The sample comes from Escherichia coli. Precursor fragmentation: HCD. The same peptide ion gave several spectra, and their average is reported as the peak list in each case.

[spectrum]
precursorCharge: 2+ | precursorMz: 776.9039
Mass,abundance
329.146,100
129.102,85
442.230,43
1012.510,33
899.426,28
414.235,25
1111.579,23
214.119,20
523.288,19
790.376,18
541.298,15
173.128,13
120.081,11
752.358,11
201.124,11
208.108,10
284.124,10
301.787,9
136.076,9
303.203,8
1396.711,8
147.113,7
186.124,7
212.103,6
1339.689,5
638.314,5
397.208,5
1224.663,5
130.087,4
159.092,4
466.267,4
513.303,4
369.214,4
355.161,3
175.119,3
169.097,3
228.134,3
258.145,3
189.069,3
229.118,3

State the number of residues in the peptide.
14 residues.

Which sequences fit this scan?
1. (cam)-VGDIVIFNDGYGVK (confident)

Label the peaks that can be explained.
147.113 is y1+ +K; 303.203 is y3+ +GV; 466.267 is y4+ +Y; 523.288 is y5+ +G; 638.314 is y6+ +D; 752.358 is y7+ +N; 899.426 is y8+ +F; 1012.510 is y9+ +I; 1111.579 is y10+ +V; 1224.663 is y11+ +I; 1339.689 is y12+ +D; 1396.711 is y13+ +G; 214.119 is b2+ +(cam)-VG; 329.146 is b3+ +D; 442.230 is b4+ +I; 541.298 is b5+ +V; 130.087 is y1-NH3+; 129.102 is a1+; 186.124 is a2+; 414.235 is a4+; 513.303 is a5+; 201.124 is int DI-CO; 229.118 is int DI; 120.081 is immonium F; 136.076 is immonium Y

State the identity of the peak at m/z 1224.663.
The ion observed at m/z 1224.663 is y11+. It represents the last 11 residues (IVIFNDGYGVK), charge 1+.